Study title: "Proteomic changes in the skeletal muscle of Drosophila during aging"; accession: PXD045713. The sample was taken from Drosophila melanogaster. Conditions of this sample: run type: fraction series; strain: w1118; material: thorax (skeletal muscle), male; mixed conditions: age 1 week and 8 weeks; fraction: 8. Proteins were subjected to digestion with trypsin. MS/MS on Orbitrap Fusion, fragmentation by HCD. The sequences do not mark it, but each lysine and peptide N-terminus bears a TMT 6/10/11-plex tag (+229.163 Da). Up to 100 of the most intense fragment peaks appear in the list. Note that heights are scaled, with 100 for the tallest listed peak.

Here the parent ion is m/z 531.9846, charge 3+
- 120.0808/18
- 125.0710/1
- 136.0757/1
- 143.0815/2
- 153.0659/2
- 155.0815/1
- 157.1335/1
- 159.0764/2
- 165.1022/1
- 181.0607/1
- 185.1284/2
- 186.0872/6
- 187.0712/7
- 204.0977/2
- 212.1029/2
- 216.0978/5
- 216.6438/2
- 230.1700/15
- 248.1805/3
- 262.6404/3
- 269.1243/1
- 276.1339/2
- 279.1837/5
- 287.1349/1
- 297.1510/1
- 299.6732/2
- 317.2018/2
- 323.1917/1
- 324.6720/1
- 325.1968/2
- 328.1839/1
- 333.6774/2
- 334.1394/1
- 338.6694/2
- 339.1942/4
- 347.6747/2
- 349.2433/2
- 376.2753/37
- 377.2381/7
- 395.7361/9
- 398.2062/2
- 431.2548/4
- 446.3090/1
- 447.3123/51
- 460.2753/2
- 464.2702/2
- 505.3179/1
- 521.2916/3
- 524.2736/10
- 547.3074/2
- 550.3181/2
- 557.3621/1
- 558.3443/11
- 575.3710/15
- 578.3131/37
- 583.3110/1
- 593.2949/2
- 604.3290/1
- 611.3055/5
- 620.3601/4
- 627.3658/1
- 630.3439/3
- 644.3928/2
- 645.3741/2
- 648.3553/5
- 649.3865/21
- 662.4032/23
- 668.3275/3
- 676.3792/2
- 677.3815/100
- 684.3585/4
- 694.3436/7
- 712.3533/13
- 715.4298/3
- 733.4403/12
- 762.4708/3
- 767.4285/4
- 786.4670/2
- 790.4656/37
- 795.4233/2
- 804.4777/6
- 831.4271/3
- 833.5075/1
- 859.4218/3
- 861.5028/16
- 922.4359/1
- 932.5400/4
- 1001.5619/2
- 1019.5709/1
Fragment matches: imm(F) (120.08); internal-AA (143.08); internal-LA-CO (157.13); internal-AS (159.08); internal-LA (185.13); internal-SQ (216.10); whole tag (230.17); internal-ASQ-H2O (269.12); internal-ASQ (287.13); b(1) (317.20); y(4)-NH3++ (323.19); y(1) (376.28); y(2) (447.31); b(2) (464.27); b(3) (521.29); a(4) (550.32); y(3)-H2O (557.36); y(3)-NH3 (558.34); y(3) (575.37); b(4) (578.31); y(4)-H2O (644.39); y(4)-NH3 (645.37); a(5) (649.39); y(4) (662.40); b(5) (677.38); y(5)-H2O (715.43); y(5) (733.44); a(6) (762.47); y(6)-H2O (786.47); b(6) (790.47); y(6) (804.48); a(7) (833.51); b(7) (861.50); b(8) (932.54); b(9)-H2O (1001.56); b(9) (1019.57)
First choice: SFGGVLAASQAK (0.99)
Modified residues: only the fixed ones
Molecular formula: C66[13C]8H122N16[15N]2O20
Mass error: +1.7 ppm
Matched intensity: 74%
Protein match: Serine/threonine-protein kinase hippo (hpo, Q8T0S6)
Location: 321-332
Measured neutral mass: 1592.932 Da